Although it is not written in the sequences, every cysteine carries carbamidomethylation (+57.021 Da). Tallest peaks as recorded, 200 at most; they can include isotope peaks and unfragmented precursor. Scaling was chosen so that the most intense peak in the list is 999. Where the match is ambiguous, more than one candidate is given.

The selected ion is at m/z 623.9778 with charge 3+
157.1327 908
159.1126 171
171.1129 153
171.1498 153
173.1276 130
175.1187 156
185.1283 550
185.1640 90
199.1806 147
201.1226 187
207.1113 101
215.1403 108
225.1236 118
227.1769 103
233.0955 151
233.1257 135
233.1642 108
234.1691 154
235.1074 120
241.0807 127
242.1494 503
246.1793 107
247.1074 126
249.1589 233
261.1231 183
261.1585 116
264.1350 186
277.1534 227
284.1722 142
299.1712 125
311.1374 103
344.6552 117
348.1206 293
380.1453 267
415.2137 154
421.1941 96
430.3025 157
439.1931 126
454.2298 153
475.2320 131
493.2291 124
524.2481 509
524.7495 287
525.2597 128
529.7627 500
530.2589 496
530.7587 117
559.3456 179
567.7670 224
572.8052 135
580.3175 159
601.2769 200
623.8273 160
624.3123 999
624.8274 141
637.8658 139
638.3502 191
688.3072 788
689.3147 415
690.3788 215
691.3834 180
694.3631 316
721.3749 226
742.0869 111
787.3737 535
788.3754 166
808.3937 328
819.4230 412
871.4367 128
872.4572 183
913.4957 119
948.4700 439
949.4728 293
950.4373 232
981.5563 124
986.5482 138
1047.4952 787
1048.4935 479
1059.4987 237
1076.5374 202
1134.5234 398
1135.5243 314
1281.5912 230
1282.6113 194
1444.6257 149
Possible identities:
1) ALIQYFSPYVSADMHK, probability 99%
Modifications: none
Error: -0.8 ppm
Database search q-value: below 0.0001
Stretches of unproven order: A1-L2, I3-Y5, A12-D13, H15-K16
Peak annotations:
a2 157.1327
y6 688.3072
y9 1047.4952
b2 185.1283
y7 787.3737
y9++ 524.2481
y9 isotope 1048.4935
y6 isotope 689.3147
y10 1134.5234
y10 isotope 1135.5243
y9++ isotope 524.7495
y8 950.4373
y11 1281.5912
y10++ 567.7670
y5 601.2769
y7 isotope 788.3754
y3 415.2137
y2 284.1722
y6++ 344.6552

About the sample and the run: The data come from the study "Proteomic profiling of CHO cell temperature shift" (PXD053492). Origin (species): Cricetulus griseus. Experimental condition: strain: CHO-K1 (monoclonal antibody producing); material: cells; medium: SFM-II; treatment: temperature shift to 31 °C. Proteolysis: trypsin. Data were collected with HCD fragmentation on Orbitrap Eclipse.